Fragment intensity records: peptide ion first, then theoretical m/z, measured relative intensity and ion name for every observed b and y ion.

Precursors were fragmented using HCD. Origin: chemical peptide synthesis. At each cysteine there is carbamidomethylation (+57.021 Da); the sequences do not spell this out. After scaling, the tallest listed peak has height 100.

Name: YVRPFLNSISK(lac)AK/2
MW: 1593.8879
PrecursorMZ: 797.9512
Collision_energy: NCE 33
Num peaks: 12
147.11 100 y1
218.15 69 y2
418.27 31 y3
419.24 42 b3
489.26 14 b8++
505.30 54 y4
977.52 51 b8
1090.60 36 b9
1176.66 59 y10
1177.64 69 b10
1377.75 37 b11
1448.79 44 b12

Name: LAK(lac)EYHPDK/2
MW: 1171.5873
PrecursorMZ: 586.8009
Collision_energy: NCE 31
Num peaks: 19
147.11 33 y1
185.13 44 b2
262.14 17 y2
330.16 7 y5++
339.18 2 b5++
359.19 100 y3
385.24 24 b3
456.23 2 b7++
494.74 35 y7++
496.25 28 y4
514.29 1 b4
530.26 44 y8++
659.31 22 y5
677.35 4 b5
788.36 48 y6
814.41 4 b6
911.46 1 b7
988.47 69 y7
1059.51 27 y8

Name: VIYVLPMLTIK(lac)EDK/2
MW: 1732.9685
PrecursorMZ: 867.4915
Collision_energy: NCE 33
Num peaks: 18
147.11 3 y1
213.16 66 b2
262.14 6 y2
376.22 100 b3
391.18 4 y3
475.29 21 b4
573.81 5 y9++
588.38 2 b5
591.30 34 y4
630.35 1 y10++
704.38 13 y5
805.43 17 y6
918.51 14 y7
1049.55 8 y8
1146.61 93 y9
1259.69 17 y10
1358.76 5 y11
1521.82 5 y12

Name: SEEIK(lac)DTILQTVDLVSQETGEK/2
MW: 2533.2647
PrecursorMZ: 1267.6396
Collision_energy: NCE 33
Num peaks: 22
147.11 11 y1
217.08 44 b2
333.18 13 y3
346.12 88 b3
434.22 32 y4
459.21 34 b4
563.27 21 y5
659.32 23 b5
691.33 14 y6
774.35 19 b6
778.36 100 y7
875.40 28 b7
877.43 28 y8
988.48 17 b8
990.51 28 y9
1105.54 37 y10
1204.61 31 y11
1305.65 58 y12
1433.71 32 y13
1546.80 54 y14
1760.93 16 y16
1875.95 13 y17

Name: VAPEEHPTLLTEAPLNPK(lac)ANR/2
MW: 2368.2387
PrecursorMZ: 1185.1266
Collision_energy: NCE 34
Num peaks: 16
175.12 100 y1
289.16 8 y2
360.20 13 y3
526.25 18 b5
591.32 9 y10++
657.37 48 y5
663.31 75 b6
760.36 11 b7
974.49 15 b9
981.55 83 y8
1052.58 59 y9
1181.63 20 y10
1282.68 47 y11
1395.76 40 y12
1609.89 12 y14
1706.94 99 y15

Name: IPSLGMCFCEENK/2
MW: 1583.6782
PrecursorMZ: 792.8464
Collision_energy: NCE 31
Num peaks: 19
147.11 70 y1
211.14 52 b2
261.16 37 y2
298.18 81 b3
390.20 7 y3
411.26 18 b4
493.69 2 y7++
519.24 6 y4
679.27 35 y5
736.30 100 y12++
759.35 7 b7
826.34 15 y6
986.37 26 y7
1117.41 10 y8
1174.43 69 y9
1287.52 18 y10
1324.54 4 b11
1374.55 29 y11
1471.60 2 y12

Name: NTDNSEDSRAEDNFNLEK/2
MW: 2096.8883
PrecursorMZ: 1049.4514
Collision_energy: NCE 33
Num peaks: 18
147.11 84 y1
216.10 69 b2
276.16 100 y2
331.12 27 b3
389.24 71 y3
445.17 28 b4
503.28 45 y4
764.39 43 y6
798.31 40 b14++
884.39 27 y15++
992.43 22 y17++
1219.48 26 b11
1322.63 44 y11
1334.51 77 b12
1448.55 41 b13
1595.62 32 b14
1709.66 53 b15
1822.75 25 b16